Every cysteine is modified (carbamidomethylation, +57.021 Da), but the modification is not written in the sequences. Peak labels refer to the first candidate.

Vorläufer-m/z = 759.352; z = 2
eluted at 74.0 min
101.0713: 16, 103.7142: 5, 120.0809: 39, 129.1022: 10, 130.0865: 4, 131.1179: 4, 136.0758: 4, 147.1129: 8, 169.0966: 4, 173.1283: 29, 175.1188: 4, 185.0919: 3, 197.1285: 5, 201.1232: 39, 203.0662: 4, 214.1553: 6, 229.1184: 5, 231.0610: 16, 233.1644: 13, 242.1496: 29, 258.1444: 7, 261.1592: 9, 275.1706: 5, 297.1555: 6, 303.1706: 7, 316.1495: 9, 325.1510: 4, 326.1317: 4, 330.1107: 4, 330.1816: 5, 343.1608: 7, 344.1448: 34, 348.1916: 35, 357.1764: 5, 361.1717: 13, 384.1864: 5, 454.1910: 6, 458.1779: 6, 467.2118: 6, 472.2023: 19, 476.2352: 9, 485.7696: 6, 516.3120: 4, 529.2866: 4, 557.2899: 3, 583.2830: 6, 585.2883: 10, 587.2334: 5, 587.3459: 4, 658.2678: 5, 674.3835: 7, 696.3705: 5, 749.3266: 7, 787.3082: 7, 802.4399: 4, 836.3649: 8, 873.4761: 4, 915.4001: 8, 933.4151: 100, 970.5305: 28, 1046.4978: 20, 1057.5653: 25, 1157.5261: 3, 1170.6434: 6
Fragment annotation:
ion	m/z
Imm-Q	101.0713
y1-H2O	129.1022
y1-NH3	130.0865
y1	147.1129
a2	203.0662
b2	231.0610
y2-H2O	258.1444
a3	316.1495
b3-H2O	326.1317
internal-PSGT	343.1608
b3	344.1448
internal-DLQ	357.1764
b4-H2O	454.1910
y9++	467.2118
b4	472.2023
y4	476.2352
a5	557.2899
b5	585.2883
internal-PSGTDE	587.2334
y7	749.3266
y8	836.3649
y9-H2O	915.4001
y9	933.4151
y10	1046.4978
y11-NH3	1157.5261
Rank 1: DDLQLPSGTDEAEK
P(correct): 0.99
Other contenders: none in contention
Mods: none | Elemental formula: C62H100N16O28 | Calculated monoisotopic mass: 1516.6893 Da | Intensity explained: 45% | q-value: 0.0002 | From protein: sn-1-specific diacylglycerol lipase (D9Q98_001272, A0A9D4U0B8) | Position in protein: 1070-1083 | Organism: Chlorella vulgaris | Neutral mass: 1516.689 Da | Order not shown by the fragments: G8-D10, E11-E13
Likely interfering peptide: SIFISPAQSAQIQK, charge 2, m/z 759.42; its peaks: b2 201.1232, y2 275.1706, b3 348.1916, y4 516.3120, y6 674.3835, y7 802.4399, y8 873.4761, y9 970.5305, y10 1057.5653, y11 1170.6434

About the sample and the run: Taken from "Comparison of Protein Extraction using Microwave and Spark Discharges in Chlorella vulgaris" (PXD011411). The sample was obtained from Chlorella vulgaris. Cleavage enzyme: trypsin. Precursors were fragmented using HCD; instrument: Q Exactive.